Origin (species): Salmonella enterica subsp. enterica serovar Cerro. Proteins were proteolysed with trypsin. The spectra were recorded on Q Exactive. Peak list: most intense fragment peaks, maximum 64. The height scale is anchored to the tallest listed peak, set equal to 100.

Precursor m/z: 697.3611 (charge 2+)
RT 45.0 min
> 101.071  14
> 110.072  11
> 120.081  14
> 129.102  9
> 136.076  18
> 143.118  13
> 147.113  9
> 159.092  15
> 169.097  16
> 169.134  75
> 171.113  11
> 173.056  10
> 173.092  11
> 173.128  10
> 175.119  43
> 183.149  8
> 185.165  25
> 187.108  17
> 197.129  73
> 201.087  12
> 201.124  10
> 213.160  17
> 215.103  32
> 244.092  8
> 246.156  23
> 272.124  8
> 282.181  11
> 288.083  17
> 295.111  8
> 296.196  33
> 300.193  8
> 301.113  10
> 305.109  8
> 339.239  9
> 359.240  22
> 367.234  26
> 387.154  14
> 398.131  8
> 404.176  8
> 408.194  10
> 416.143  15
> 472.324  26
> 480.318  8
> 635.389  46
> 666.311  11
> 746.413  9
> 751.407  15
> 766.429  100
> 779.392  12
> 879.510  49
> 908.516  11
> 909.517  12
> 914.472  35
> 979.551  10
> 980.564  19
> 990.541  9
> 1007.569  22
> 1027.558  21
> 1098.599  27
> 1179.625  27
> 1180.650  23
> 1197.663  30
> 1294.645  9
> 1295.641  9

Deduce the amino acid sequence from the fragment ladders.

The uncharged mass of the precursor at m/z 697.3611 (2+) is 1392.708 Da.

y series (read from the C-terminus; start 19.018, water plus a proton):
y1 175.119: +156.101 = R
y2 246.156: +71.037 = A
y3 359.240: +113.084 = L/I
y4 472.324: +113.084 = L/I
y5 635.389: +163.065 = Y
y6 766.429: +131.040 = M
y7 879.510: +113.081 = L/I
y8 1007.569: +128.059 = Q
y10 1179.625: +172.056 = perhaps D + G (order unknown)
y11 1294.645: +115.020 = D
Between the last y ion and the whole peptide (MH+): 99.07 = V

b ladder, starting at 1.007 for a proton, read from the N-terminus:
b2 215.103: +214.096 = perhaps D + V (order unknown)
b3 272.124: +57.021 = G
b4 387.154: +115.030 = D

Matched peptide: VDGDQIMYIIAR. Calculated mass: 1392.707 Da. The steps do not tell L from I, so the letters chosen there are not shown by the ladders.

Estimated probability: 0.99
Labelled peaks: {"766.429": "y6", "879.510": "y7", "635.389": "y5", "175.119": "y1", "215.103": "b2", "1179.625": "y10", "472.324": "y4", "246.156": "y2", "359.240": "y3", "1007.569": "y8", "136.076": "Imm-Y", "288.083": "int(DGD)", "187.108": "a2", "416.143": "int(DGDQ)", "101.071": "Imm-Q", "387.154": "b4", "301.113": "int(GDQ)", "408.194": "int(IMY)", "1295.641": "y11 M+1", "990.541": "y8-NH3", "1294.645": "y11", "272.124": "b3"}